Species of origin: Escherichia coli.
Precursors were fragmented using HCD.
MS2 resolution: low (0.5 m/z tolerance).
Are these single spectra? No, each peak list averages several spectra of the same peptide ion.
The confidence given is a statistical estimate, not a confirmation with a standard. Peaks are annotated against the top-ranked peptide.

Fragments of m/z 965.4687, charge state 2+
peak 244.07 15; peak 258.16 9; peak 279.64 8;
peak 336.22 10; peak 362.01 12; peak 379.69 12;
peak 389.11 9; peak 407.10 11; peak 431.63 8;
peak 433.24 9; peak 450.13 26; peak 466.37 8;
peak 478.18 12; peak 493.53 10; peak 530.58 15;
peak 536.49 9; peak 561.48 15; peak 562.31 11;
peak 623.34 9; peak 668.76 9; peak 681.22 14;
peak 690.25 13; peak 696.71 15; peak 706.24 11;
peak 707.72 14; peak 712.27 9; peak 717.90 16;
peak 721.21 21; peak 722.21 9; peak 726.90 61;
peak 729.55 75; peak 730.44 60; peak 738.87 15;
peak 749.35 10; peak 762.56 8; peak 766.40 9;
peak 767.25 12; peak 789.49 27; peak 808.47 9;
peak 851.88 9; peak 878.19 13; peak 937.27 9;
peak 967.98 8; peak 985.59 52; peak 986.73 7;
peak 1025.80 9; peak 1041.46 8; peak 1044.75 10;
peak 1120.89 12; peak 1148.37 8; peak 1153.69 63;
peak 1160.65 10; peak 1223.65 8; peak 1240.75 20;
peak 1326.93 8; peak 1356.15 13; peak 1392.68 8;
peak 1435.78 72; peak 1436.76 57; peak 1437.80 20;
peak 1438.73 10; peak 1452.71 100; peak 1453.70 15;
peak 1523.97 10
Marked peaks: 789.49 y7; 985.59 y9; 493.53 y9 2+; 1153.69 y11; 1452.71 y14; 726.90 y14 2+; 1523.97 y15; 762.56 y15 2+; 244.07 b3; 407.10 b4; 478.18 b5; 1435.78 y14-NH3; 389.11 b4-H2O; 450.13 a5; 749.35 a8; 690.25 b7 or y6; 1240.75 y12 or b13; 986.73 y9 isotope; 1436.76 y14-NH3 isotope; 1453.70 y14 isotope
Matches: {"ADGYAPDSPAPVVQQTSAR": "very strong, 99%"}
Formula: C82H128N24O30
Theoretical neutral mass: 1928.9228 Da
Intensity explained: 50%
Cleavages seen: 6 of 18
Protein match: Outer membrane protein TolC (tolC, P02930)
Taxon: Escherichia coli